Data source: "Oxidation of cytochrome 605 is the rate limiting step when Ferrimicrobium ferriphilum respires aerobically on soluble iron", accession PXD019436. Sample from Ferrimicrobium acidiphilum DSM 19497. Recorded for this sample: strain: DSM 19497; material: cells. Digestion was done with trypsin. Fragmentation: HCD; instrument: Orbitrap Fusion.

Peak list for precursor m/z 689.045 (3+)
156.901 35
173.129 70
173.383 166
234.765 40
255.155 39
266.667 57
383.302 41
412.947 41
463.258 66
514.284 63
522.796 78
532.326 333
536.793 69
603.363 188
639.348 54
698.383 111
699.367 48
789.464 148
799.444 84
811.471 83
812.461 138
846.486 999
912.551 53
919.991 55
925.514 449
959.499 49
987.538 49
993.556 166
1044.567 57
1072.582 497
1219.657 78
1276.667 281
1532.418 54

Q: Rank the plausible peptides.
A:
#1 LIDRAEINFFGVSAPFLR - almost certain

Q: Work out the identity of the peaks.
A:
* 532.326 = y4
* 266.667 = y4^2+
* 603.363 = y5 +A
* 789.464 = y7 +VS
* 846.486 = y8 +G
* 993.556 = y9 +F
* 919.991 = y16^2+
* 698.383 = b6
* 811.471 = b7 +I
* 925.514 = b8 +N
* 463.258 = b8^2+
* 1072.582 = b9 +F
* 536.793 = b9^2+
* 1219.657 = b10 +F
* 1276.667 = b11 +G

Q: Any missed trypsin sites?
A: Count: 1. Location: after R4.

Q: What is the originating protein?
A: Acetyl-coenzyme A synthetase (acsA3, A0A0D8FSF9), residues 345 to 362.

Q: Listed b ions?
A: b6, b7, b8, b9, b10 and b11.

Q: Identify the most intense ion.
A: It is y8 at m/z 846.486: the last 8 residues (GVSAPFLR), charge 1+.